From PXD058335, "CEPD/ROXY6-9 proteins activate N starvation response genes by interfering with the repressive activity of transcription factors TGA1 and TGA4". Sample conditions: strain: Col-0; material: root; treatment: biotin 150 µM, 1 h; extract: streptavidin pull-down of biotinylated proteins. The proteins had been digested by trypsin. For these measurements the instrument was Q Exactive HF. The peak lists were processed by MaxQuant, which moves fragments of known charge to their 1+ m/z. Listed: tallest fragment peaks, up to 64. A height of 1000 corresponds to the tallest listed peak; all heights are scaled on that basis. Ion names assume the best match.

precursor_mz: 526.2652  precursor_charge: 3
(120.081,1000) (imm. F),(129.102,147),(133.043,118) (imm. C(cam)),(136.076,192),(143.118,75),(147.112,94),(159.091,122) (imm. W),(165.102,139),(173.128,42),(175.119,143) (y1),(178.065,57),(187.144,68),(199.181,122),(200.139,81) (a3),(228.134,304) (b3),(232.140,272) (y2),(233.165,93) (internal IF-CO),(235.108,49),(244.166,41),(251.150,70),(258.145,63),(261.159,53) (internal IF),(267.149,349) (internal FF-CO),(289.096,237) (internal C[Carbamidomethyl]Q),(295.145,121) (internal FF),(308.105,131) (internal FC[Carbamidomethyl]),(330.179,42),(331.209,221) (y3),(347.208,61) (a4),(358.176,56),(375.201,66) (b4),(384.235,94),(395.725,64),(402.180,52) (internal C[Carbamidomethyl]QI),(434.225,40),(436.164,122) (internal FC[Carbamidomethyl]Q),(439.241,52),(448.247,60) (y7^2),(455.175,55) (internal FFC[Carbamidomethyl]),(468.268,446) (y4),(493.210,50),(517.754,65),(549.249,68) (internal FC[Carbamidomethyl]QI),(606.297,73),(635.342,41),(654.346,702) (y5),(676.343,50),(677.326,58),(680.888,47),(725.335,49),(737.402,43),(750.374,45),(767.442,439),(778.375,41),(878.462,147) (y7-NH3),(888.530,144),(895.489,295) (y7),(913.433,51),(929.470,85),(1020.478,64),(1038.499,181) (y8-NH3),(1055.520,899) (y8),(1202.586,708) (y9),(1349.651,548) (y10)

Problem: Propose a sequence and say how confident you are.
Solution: GGIFFC[Carbamidomethyl]QIWHVGR
Reliability: near certain, 99%

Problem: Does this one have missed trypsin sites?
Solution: Zero missed sites.